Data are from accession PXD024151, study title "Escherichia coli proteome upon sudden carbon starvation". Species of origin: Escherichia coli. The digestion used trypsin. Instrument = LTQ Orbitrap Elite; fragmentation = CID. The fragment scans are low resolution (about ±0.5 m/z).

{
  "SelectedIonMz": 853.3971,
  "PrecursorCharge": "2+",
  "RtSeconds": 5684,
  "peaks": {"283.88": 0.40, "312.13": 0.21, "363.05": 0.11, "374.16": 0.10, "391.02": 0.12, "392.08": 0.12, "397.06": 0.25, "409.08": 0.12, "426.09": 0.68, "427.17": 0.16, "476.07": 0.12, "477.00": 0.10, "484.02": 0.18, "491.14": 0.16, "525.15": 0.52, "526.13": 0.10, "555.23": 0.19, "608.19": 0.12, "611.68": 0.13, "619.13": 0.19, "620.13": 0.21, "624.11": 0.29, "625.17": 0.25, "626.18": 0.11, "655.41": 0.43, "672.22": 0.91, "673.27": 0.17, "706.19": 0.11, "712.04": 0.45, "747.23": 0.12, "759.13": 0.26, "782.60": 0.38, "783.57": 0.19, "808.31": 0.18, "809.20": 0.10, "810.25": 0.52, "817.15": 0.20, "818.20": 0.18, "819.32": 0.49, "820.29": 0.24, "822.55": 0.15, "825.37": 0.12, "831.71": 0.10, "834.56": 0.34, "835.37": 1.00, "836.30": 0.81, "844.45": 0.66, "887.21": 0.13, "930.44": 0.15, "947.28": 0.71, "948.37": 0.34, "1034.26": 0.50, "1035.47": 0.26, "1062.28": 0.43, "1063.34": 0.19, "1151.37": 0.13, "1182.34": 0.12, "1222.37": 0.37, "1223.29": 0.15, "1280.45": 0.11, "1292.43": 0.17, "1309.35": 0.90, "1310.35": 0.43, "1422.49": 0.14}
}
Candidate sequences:
* (+26)-DAALSC(cam)DQFFVNHR (very likely, 85%)
Mods: an acetaldehyde adduct on the N-terminus and carbamidomethylation on C6
Precursor mass error: +6.9 ppm
Intensity explained: 62%
Cleavages seen: 12 of 13
Precursor neutral mass: 1704.780 Da
Order taken from the database: H13-R14
Fragment matches:
mz,ion
283.88,b3
312.13,y2
397.06,b4
409.08,y3-NH3
426.09,y3
427.17,y3+i
484.02,b5
525.15,y4
526.13,y4+i
611.68,y9²⁺
655.41,y10²⁺
672.22,y5
673.27,y5+i
712.04,y11²⁺
747.23,y12²⁺
759.13,b7
782.60,y13²⁺
819.32,y6
820.29,y6+i
844.45,precursor-H2O²⁺
887.21,b8
947.28,y7
948.37,y7+i
1034.26,b9
1062.28,y8
1063.34,y8+i
1222.37,y9
1223.29,y9+i
1280.45,b11
1292.43,y10-NH3
1309.35,y10
1310.35,y10+i
1422.49,y11